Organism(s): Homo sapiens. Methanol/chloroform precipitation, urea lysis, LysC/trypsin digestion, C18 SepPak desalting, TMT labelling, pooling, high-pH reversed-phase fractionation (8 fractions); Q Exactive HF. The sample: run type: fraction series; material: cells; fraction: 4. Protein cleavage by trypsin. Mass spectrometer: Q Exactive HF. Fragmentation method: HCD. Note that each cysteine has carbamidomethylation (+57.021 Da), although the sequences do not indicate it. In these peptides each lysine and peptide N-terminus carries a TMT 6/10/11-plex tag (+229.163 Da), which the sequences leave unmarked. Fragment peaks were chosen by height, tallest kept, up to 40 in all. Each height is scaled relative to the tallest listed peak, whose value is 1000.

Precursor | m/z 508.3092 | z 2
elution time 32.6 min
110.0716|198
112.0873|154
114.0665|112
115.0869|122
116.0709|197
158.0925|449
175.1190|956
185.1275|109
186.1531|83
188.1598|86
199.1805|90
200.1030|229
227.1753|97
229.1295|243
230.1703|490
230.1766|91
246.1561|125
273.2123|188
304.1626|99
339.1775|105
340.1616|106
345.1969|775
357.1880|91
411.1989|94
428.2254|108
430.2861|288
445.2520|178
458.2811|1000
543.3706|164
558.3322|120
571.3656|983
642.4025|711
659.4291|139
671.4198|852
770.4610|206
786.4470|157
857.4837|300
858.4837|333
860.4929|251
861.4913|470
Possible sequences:
1. DLIAQAR | about even
2. DLLAQAR | about even
I/L variants: identical fragment masses.
Neutral mass: 1014.604 Da
Peaks accounted for under the best match: imm. R-NH3 112.09, y1-NH3 158.09, y1 175.12, int. IA 185.13, int. LI-CO 199.18, int. AQ 200.10, int. LI 227.18, y2-NH3 229.13, cleaved tag 230.17, y2 246.16, b1 345.20, y3-NH3 357.19, y4-NH3 428.23, a2 430.29, y4 445.25, b2 458.28, a3 543.37, y5 558.33, b3 571.37, b4 642.40, y6 671.42, b5 770.46